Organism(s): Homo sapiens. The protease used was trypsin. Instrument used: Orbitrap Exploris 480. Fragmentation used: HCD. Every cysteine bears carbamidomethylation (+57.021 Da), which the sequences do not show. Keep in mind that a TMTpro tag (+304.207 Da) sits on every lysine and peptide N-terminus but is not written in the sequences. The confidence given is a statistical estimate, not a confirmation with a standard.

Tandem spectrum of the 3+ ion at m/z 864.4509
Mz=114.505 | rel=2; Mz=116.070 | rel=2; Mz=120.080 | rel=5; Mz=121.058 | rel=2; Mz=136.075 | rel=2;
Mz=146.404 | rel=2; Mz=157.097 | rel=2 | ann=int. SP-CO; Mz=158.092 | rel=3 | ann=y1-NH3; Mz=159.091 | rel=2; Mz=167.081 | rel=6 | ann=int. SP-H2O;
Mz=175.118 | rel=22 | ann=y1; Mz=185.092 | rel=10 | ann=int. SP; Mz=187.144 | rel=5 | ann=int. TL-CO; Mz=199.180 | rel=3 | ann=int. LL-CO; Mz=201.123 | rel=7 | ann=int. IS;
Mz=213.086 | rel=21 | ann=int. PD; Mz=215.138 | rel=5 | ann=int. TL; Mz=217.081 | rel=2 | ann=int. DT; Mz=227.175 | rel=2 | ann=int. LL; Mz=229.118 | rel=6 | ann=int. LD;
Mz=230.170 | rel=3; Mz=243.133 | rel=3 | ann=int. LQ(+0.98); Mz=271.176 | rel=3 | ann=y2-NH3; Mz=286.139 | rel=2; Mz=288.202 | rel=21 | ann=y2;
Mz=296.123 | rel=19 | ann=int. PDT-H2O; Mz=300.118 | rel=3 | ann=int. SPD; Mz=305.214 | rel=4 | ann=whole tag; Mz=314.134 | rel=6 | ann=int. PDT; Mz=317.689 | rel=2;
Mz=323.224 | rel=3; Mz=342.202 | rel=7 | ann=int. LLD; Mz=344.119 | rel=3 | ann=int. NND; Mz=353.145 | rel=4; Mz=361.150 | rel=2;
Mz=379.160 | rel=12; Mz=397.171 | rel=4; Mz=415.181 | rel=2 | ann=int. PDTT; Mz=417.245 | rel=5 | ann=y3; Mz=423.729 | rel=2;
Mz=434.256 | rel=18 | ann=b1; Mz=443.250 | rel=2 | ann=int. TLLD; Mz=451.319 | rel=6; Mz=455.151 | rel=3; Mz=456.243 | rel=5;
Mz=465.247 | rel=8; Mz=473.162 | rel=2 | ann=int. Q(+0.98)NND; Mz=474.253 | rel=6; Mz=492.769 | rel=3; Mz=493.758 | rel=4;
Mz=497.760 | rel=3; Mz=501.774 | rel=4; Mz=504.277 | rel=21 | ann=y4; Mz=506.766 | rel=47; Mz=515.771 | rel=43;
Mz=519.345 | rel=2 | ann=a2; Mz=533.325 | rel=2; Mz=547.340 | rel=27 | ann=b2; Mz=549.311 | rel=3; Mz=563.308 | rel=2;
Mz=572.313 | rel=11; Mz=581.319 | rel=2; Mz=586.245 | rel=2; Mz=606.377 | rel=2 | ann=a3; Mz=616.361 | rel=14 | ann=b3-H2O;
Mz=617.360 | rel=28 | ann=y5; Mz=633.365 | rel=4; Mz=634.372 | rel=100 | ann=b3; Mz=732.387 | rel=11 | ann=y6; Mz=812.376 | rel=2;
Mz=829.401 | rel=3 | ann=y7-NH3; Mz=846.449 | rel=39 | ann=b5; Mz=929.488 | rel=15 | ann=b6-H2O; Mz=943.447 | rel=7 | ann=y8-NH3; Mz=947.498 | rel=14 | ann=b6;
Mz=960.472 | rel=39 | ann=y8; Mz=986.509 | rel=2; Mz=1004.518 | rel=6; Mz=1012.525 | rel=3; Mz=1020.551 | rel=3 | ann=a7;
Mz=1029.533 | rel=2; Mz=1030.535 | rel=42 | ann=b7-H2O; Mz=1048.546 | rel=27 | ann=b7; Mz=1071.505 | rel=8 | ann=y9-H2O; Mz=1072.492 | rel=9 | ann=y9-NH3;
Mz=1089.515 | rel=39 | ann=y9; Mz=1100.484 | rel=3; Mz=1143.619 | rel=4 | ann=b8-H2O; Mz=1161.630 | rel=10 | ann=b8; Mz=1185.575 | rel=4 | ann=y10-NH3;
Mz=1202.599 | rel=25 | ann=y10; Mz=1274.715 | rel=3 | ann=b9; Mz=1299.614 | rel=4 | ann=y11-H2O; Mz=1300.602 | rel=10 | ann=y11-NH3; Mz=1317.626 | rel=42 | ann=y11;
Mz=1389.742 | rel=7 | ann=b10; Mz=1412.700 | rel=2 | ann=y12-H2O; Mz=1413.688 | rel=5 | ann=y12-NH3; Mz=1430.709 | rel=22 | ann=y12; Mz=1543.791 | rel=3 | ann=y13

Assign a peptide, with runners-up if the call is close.
  EISPDTTLLDLQ(+0.98)NNDISELR [almost certain, 99%]